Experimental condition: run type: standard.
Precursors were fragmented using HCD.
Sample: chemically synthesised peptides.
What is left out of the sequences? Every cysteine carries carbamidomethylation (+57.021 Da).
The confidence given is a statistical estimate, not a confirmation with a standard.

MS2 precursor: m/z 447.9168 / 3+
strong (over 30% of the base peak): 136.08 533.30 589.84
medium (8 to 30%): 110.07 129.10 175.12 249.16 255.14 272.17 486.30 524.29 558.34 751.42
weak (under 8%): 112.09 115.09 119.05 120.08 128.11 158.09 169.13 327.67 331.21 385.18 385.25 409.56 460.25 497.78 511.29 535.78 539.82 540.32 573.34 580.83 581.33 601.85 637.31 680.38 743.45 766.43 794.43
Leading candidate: YLASRAGHTLPR - 99%
Theoretical neutral mass: 1340.7313 Da
Matched intensity: 72%
Backbone bonds with an ion: 9 of 11
Assigned peaks: y1+ (175.12) | y2+ (272.17) | y3+ (385.25) | y4+ (486.30) | y6+ (680.38) | y7+ (751.42) | y9++ (497.78) | y10++ (533.30) | y11++ (589.84) | y1-NH3+ (158.09) | y2-NH3+ (255.14) | y10-H2O++ (524.29) | y11-H2O++ (580.83) | y11-NH3++ (581.33) | a2+ (249.16) | imm. H (110.07) | imm. R-NH3 (112.09) | imm. Y (136.08)